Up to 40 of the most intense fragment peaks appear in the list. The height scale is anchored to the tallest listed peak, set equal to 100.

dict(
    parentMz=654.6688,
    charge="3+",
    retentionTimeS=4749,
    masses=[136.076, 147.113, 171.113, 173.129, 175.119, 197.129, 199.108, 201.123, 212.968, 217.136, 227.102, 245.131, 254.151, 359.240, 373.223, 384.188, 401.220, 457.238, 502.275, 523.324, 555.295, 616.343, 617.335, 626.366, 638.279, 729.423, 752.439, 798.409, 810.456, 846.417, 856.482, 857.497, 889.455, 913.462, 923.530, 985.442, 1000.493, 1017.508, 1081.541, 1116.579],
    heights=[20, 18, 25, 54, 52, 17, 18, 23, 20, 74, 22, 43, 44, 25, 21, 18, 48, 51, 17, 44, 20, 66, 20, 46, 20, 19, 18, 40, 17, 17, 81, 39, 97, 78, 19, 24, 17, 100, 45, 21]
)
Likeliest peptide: MLSAVSQQVQC[Carbamidomethyl]IQEALR at M+1 - 90%
Elemental formula: C81H141N25O27S2 | Calculated mass: 1959.9870 Da | Taxon: Homo sapiens | Precursor neutral mass: 1960.985 Da (M+1 peak) | Order taken from the database: M1-L2, S3-V5, S6-Q8, Q13-E14, A15-L16
Matched peaks: y8 (1017.508) | y7 (889.455) | a2 (217.136) | y5 (616.343) | y1 (175.119) | b2 (245.131) | y3 (359.240) | y9 (1116.579) | y6 (729.423) | y8-NH3 (1000.493) | b5 (502.275)

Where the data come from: Organism of origin: Homo sapiens. Conditions of this sample: material: lung tissue; clinical group: adjacent non-malignant lung tissue; method: nanoLC-MS/MS, Q Exactive Plus, data-dependent, label-free. The protease used was trypsin. Fragmentation technique: HCD.